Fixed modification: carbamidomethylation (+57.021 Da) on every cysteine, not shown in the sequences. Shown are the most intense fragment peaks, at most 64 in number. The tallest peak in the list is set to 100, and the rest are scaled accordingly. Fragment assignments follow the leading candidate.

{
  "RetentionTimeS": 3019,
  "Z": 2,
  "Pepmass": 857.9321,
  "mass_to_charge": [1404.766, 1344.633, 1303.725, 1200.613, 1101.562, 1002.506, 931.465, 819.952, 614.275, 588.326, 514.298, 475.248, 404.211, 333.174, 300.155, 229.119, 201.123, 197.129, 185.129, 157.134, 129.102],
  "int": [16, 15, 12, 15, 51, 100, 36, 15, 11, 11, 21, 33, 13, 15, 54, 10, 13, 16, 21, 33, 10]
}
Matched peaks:
y3 +GEK	333.174
y4 +A	404.211
y5 +A	475.248
y6 +L	588.326
y9 +DEV	931.465
y10 +A	1002.506
y11 +V	1101.562
y13 +DQ	1344.633
b2 +AL	185.129
b3 +D	300.155
b6 +ADQ	614.275
y1-H2O	129.102
a2	157.134
int LD-CO	201.123
int LD	229.119
Assignment: ALDADQVADEVLAAGEK (99%)
Formula: C72H119N19O29 | Precursor error: +4.4 ppm | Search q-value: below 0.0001 | Protein: Adenylosuccinate synthetase (purA, A0A9R0P7S3) | Position in protein: 180-196

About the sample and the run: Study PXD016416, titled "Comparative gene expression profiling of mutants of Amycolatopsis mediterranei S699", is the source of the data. The sample was taken from Amycolatopsis mediterranei S699. Conditions of this sample: material: cells. Enzyme: trypsin. Instrument: Q Exactive.